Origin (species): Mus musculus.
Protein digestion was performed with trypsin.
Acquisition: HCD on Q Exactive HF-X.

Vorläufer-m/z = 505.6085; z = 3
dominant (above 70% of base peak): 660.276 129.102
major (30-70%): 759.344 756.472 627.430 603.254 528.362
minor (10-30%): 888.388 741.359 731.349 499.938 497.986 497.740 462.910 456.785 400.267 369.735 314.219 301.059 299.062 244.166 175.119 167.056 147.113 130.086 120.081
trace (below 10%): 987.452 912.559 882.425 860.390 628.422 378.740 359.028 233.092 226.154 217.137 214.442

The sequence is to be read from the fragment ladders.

With m/z 505.6085 and charge 3+, the precursor has a neutral mass of 1513.804 Da.

y series read C-terminus first; origin at water plus a proton (19.018):
y1 147.113: +128.095 = K
y2 244.166: +97.053 = P
y3 400.267: +156.101 = R
y4 528.362: +128.095 = K
y5 627.430: +99.068 = V
y6 756.472: +129.042 = E
y 912.559: +156.087 = possibly R, or G + V
MH+ minus the last y ion: 602.25 = residues not identified by this step

b fragments, read from the N-terminus, starting with one proton (1.007):
b 603.254: +602.247 = residues not identified by this step
b 660.276: +57.022 = G
b 759.344: +99.068 = V
b 888.388: +129.044 = E
b 987.452: +99.064 = V

Reading, N- to C-terminus: <gap 602.247>GVEVKRPK (unresolved stretches are given as masses).

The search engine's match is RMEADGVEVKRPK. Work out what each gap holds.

RMEAD weighs 602.248, for the gap of 602.247.
Peptide mass: 1513.803 Da (calculated).

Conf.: very strong
Fragment annotation: b6 at 660.276 | y1-H2O at 129.102 | y6 at 756.472 | y4 at 528.362 | y5 at 627.430 | b5 at 603.254 | b7 at 759.344 | b8 at 888.388 | y6-H2O++ at 369.735 | y5++ at 314.219 | y3 at 400.267 | y8++ at 456.785 | a7 at 731.349 | y1 at 147.113 | precursor-NH3+++ at 499.938 | y2 at 244.166 | y1-NH3 at 130.086 | y6++ at 378.740 | y2-H2O at 226.154 | a8 at 860.390 | b9 at 987.452 | y8 at 912.559